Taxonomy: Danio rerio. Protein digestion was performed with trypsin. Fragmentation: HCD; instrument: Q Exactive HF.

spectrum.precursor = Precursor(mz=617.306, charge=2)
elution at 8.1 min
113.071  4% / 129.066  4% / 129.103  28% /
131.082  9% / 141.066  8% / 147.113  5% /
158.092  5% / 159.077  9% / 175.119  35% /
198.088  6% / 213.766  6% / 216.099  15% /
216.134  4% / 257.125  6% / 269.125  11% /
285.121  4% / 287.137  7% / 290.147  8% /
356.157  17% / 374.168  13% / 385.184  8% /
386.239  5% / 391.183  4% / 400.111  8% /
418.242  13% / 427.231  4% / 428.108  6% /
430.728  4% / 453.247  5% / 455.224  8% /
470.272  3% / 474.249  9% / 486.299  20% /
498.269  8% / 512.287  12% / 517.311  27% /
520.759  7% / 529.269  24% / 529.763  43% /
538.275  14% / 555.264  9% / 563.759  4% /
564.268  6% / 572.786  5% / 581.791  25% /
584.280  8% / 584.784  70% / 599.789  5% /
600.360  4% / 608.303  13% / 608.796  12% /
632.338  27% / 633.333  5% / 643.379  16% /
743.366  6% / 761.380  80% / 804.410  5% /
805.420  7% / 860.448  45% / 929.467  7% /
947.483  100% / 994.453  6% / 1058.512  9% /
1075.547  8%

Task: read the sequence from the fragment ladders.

Precursor m/z = 617.306, charge = 2+, neutral mass = 1232.597 Da.

y ladder (C-terminus first), start = water + proton (19.018):
y1 175.119: +156.101 = R
y2 290.147: +115.028 = D
y3 418.242: +128.095 = K
y4 517.311: +99.069 = V
y5 632.338: +115.027 = D
y6 761.380: +129.042 = E
y7 860.448: +99.068 = V
y8 947.483: +87.035 = S
y9 1075.547: +128.064 = Q
Step from the final y ion to the whole peptide (MH+): 158.06 = possibly A + S, or G + T (order not shown)

b ladder, starting at 1.007 for a proton, read from the N-terminus:
b2 159.077: +158.070 = possibly A + S, or G + T (order not shown)
b3 287.137: +128.060 = Q
b4 374.168: +87.031 = S

Sequence with mass gaps: {158.070}QSVEDVKDR.

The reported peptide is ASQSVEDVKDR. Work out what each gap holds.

158.070 = AS (calculated 158.069)
Calculated mass 1232.600 Da; observed 1232.597 Da.

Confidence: high
Assignments: 175.119 is y1, 290.147 is y2, 418.242 is y3, 517.311 is y4, 632.338 is y5, 761.380 is y6, 860.448 is y7, 430.728 is y7²⁺, 947.483 is y8, 474.249 is y8²⁺, 1075.547 is y9, 538.275 is y9²⁺, 581.791 is y10²⁺, 159.077 is b2, 287.137 is b3, 374.168 is b4, 158.092 is y1-NH3, 743.366 is y6-H2O, 929.467 is y8-H2O, 1058.512 is y9-NH3, 529.269 is y9-H2O²⁺, 529.763 is y9-NH3²⁺, 572.786 is y10-H2O²⁺, 141.066 is b2-H2O, 269.125 is b3-H2O, 356.157 is b4-H2O, 455.224 is b5-H2O, 131.082 is a2, 608.303 is precursor-H2O²⁺, 608.796 is precursor-NH3²⁺, 198.088 is int(SQ-H2O), 216.099 is int(SQ)